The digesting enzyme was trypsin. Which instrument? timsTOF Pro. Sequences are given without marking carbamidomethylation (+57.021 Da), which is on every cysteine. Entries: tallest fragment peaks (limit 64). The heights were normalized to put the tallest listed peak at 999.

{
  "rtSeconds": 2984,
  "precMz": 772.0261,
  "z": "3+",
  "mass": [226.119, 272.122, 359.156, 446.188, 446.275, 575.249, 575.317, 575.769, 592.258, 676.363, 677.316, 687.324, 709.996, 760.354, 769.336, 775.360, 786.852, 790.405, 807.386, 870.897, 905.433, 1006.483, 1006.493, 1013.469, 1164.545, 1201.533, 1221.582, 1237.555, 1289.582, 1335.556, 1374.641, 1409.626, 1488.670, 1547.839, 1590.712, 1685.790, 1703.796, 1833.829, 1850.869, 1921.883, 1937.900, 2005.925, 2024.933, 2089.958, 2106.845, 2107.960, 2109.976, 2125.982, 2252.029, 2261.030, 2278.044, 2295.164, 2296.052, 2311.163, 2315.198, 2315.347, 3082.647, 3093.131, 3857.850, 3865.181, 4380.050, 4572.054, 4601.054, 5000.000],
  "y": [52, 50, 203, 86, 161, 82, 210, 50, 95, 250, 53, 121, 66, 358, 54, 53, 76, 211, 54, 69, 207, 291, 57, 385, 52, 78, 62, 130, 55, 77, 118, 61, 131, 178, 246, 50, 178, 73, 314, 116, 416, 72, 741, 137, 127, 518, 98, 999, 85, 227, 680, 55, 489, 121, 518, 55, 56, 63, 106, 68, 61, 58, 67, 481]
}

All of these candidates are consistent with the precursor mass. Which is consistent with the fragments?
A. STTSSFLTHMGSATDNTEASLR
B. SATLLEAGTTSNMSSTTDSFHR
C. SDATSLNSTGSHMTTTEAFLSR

A, STTSSFLTHMGSATDNTEASLR.

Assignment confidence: 99%
What each peak is:
b_3-18	272.122
b_4-18	359.156
b_5-18	446.188
y_4	446.275
y_5	575.317
b_11^2+	575.769
y_6	676.363
y_15-18^2+	786.852
y_7	790.405
b_8-18	807.386
y_8	905.433
y_9	1006.483
y_11	1164.545
y_12	1221.582
b_12	1237.555
b_14	1409.626
y_15	1590.712
y_16-18	1685.790
y_16	1703.796
y_17-17	1833.829
y_17	1850.869
y_18	1937.900
y_19	2024.933
y_20-18	2107.960
y_20	2125.982